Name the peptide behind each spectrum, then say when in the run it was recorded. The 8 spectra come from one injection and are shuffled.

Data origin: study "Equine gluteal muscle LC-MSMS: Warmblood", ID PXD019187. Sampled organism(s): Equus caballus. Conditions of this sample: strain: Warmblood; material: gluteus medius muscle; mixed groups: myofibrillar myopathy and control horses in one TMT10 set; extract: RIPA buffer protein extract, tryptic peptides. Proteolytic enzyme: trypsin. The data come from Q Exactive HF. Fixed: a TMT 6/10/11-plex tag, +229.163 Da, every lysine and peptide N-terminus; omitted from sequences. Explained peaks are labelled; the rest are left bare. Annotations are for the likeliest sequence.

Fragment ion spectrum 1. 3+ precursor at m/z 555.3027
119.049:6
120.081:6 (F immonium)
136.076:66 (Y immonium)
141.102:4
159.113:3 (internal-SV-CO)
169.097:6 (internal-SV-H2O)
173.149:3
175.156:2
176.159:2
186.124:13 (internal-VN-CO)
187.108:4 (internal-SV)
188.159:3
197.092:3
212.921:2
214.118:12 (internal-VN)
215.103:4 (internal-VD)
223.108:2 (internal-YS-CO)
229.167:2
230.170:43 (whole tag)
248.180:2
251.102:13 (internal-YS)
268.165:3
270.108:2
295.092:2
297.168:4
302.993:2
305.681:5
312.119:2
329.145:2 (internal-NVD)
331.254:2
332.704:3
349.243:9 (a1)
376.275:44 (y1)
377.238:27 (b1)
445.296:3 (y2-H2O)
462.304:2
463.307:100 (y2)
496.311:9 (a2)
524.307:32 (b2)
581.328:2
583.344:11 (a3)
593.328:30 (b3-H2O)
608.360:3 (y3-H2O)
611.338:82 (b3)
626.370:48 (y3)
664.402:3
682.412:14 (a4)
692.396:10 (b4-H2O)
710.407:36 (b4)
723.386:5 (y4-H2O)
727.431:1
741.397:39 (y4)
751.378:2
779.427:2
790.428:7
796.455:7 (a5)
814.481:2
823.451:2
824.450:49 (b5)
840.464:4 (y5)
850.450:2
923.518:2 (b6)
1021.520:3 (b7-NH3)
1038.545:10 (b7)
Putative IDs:
* FFSVNVDYSK [99%]
RT: 76.6 min

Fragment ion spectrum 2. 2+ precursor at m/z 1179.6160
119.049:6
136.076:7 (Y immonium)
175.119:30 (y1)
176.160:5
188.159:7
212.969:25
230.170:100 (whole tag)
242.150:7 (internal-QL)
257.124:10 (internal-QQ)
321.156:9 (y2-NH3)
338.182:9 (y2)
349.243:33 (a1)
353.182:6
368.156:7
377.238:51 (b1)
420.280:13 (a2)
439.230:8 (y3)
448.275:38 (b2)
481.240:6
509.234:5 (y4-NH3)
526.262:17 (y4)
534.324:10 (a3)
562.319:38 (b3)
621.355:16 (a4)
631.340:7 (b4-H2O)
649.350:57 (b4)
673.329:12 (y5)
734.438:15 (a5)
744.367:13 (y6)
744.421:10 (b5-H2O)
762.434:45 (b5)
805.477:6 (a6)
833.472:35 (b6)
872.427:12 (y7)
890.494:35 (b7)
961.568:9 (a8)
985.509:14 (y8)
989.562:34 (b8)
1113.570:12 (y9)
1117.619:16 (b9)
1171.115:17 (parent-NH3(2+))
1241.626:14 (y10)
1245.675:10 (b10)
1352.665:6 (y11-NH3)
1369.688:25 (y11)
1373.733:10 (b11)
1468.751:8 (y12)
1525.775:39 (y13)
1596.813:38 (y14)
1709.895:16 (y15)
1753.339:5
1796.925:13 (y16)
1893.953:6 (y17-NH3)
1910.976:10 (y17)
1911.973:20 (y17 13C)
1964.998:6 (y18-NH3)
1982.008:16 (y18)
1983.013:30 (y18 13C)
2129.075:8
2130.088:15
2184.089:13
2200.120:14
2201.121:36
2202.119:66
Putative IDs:
* FANSLAGVQQQLQAFSTYR [99%]
RT: 92.4 min

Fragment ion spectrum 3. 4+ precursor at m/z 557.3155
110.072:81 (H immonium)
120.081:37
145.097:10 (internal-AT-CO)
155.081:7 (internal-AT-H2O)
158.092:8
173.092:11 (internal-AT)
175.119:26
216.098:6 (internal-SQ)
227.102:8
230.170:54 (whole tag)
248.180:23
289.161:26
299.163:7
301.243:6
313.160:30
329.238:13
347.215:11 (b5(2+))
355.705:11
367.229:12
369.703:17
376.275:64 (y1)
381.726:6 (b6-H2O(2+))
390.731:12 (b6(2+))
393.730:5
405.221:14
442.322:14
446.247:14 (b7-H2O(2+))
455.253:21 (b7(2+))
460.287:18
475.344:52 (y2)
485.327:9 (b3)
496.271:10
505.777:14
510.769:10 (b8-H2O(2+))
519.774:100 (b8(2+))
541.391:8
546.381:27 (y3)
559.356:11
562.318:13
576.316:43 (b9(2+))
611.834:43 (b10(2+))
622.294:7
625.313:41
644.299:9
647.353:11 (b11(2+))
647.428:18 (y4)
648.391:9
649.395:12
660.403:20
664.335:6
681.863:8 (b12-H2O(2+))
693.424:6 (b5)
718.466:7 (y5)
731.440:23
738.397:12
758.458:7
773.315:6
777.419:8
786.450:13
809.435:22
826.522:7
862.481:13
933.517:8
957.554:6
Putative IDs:
* AALAHSEEIAASQATAVK [99%]
RT: 56.4 min

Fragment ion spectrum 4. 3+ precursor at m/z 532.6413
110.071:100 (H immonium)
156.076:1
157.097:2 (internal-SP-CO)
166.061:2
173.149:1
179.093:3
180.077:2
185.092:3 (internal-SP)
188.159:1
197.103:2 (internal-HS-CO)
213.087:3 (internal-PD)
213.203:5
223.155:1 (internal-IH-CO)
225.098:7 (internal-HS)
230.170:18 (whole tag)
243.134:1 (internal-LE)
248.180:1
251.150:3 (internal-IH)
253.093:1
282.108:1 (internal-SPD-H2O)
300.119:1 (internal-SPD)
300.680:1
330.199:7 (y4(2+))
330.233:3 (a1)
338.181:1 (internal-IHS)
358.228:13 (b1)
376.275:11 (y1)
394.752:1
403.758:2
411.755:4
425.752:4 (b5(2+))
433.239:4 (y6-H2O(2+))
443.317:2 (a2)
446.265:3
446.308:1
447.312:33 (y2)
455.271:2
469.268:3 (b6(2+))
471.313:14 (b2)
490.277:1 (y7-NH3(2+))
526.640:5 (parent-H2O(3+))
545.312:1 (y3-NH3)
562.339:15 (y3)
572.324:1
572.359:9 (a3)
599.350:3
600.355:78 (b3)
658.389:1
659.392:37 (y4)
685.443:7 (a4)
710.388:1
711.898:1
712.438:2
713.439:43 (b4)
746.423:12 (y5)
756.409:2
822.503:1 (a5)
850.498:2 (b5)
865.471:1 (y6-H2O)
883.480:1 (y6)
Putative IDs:
* QLEIHSPDAK [99%]
RT: 43.8 min

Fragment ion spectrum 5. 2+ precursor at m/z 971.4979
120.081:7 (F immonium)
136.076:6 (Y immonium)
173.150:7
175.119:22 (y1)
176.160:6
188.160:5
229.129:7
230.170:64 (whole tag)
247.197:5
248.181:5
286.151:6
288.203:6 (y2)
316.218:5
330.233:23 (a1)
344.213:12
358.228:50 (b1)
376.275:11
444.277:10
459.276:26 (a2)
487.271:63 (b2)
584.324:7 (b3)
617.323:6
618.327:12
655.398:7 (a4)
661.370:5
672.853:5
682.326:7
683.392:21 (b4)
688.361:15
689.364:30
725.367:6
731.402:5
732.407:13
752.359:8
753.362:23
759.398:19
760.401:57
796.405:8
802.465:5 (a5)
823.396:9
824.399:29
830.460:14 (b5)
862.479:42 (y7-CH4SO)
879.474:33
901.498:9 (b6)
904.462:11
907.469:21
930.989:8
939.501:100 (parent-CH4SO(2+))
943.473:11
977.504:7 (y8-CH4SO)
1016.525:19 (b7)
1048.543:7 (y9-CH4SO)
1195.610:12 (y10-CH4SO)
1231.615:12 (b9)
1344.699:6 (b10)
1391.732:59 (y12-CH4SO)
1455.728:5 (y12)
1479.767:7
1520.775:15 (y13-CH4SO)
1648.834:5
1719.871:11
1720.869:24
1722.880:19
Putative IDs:
* QEPVFADTNLYM[Oxidation]LR [99%]
RT: 75.0 min

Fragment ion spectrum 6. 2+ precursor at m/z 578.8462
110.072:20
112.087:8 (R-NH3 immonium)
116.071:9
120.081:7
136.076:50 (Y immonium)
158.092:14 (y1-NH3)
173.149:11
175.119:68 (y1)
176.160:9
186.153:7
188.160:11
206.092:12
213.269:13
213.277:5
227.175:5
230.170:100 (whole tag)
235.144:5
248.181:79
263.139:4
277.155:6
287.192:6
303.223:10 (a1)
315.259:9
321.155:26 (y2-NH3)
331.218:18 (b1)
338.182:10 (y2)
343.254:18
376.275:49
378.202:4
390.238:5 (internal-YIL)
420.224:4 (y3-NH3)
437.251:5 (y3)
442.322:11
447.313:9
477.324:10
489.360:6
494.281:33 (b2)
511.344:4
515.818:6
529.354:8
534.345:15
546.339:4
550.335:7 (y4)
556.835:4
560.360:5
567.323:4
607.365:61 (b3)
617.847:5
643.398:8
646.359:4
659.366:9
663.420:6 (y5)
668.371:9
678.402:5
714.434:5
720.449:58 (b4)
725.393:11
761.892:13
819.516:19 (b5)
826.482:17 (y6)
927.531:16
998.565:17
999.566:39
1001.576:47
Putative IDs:
* TYILVYR [99%]
RT: 62.0 min

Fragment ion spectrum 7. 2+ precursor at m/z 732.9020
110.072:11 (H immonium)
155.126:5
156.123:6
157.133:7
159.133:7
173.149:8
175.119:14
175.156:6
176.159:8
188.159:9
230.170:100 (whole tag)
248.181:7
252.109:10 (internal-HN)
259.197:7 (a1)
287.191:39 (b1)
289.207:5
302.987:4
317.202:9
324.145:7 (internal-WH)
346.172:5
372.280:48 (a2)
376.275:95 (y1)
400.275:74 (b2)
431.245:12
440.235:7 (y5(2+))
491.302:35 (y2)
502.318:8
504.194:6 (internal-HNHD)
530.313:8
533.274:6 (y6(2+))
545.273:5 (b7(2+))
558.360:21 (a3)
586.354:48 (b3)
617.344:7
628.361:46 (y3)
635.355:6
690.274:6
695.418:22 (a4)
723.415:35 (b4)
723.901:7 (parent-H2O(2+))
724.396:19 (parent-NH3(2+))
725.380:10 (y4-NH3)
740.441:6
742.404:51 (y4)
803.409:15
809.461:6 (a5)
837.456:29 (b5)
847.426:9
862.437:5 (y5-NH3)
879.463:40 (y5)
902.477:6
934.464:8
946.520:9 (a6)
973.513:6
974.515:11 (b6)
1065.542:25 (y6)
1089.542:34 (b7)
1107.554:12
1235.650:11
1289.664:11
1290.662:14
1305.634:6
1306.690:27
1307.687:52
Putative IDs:
* GIWHNHDK [99%]
RT: 29.6 min

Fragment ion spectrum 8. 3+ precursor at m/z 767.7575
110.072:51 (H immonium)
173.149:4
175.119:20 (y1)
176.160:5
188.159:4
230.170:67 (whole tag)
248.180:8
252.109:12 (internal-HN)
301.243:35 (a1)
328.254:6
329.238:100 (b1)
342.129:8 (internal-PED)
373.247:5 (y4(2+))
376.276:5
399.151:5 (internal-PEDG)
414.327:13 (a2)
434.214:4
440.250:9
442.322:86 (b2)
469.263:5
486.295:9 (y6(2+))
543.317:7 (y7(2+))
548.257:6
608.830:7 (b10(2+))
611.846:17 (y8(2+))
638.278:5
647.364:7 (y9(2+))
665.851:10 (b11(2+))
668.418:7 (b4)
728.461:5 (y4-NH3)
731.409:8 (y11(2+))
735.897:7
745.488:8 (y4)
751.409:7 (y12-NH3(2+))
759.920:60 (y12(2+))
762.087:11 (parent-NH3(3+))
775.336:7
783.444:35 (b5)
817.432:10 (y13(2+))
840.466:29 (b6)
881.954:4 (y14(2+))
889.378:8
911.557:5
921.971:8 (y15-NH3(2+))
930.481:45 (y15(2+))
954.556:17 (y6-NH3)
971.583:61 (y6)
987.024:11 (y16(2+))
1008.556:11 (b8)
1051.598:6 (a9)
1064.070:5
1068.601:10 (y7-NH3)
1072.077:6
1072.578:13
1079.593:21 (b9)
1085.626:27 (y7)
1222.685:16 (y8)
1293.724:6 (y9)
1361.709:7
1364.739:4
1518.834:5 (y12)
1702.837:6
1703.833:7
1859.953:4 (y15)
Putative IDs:
* VIPEDGPAAHNPENVKR [99%]
RT: 41.0 min